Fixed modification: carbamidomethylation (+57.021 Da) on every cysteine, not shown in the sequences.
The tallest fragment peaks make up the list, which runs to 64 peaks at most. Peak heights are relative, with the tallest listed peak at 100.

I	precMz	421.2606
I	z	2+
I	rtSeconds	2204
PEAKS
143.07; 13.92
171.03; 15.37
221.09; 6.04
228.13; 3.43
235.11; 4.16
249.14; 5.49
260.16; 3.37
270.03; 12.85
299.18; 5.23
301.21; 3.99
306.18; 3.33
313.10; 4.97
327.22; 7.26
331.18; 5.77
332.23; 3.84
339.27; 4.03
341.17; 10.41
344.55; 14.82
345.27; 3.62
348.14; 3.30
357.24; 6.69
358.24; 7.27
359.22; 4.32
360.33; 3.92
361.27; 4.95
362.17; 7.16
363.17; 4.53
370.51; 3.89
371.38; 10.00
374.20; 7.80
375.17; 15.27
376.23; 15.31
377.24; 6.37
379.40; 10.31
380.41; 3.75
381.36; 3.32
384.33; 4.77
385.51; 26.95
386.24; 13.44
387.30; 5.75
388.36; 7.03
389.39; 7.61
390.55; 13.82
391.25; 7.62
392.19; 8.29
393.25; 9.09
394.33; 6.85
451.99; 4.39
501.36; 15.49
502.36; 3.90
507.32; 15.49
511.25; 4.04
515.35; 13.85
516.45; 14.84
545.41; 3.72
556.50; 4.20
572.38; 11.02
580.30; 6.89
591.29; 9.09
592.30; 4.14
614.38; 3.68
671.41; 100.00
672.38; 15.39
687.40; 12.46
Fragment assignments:
y5+: 501.36
y6+: 572.38
y7+: 671.41
b2+: 171.03
b3+: 270.03
b4+: 341.17
a2+: 143.07
y4-H2O+ or y8++: 386.24
y5+ isotope: 502.36
y7+ isotope: 672.38
Proposed peptides: {"AVVAPLSGK": "55%", "AVGVTLGPK": "10%", "(ac)-KVAVAPSK": "5%"}
Precursor neutral mass: 840.507 Da

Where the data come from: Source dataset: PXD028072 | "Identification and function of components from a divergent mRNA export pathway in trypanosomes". Material from Trypanosoma cruzi Dm28c was analysed. Conditions of this sample: strain: Dm28c; genotype: wild type. Digestion: trypsin. Recorded on LTQ Orbitrap XL ETD. Fragment tolerance: 0.5 m/z.